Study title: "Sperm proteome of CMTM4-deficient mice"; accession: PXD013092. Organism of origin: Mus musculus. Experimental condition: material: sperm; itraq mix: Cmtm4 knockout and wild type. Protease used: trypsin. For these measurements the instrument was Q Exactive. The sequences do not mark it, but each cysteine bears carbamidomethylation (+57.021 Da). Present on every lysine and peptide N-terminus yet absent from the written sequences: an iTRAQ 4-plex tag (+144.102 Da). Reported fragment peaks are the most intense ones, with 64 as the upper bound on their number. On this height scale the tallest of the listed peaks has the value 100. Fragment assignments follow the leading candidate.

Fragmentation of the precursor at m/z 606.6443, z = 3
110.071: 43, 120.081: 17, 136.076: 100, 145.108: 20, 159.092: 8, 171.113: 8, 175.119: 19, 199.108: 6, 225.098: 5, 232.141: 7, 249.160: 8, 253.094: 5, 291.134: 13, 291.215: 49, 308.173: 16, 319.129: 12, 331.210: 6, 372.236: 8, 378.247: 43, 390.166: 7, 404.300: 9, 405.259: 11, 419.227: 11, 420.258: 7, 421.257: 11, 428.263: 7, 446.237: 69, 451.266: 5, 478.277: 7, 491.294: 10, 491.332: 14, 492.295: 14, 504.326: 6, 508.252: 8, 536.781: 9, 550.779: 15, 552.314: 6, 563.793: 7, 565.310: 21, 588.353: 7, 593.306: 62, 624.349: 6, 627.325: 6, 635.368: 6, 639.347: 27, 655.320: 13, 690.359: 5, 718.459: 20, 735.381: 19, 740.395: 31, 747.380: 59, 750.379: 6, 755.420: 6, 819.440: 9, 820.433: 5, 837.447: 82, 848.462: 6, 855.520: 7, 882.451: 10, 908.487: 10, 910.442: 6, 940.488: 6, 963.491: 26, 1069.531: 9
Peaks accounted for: 175.12: y1 | 451.27: y3 | 552.31: y4 | 639.35: y5 | 740.40: y6 | 837.45: y7 | 419.23: y7++ | 908.49: y8 | 232.14: b1 | 331.21: b2 | 446.24: b3 | 593.31: b4 | 690.36: b5 | 747.38: b6 | 910.44: b7 | 819.44: y7-H2O | 565.31: a4 | 882.45: a7 | 171.11: internal PT-CO | 199.11: internal PT | 120.08: immonium F | 136.08: immonium Y | 145.11: tag ion
Interpretation: SVDFPGYAPTSTYIR
ID confidence: 99%
Modified residues: only the fixed ones | Error: -0.4 ppm | Share of listed intensity explained: 54% | Backbone bonds with an ion: 13 of 14 | Source protein: StAR-related lipid transfer protein 6 (Stard6, P59096) | Location: 131-145 | Precursor neutral mass: 1816.911 Da | Residues the ladder does not order: Y13-I14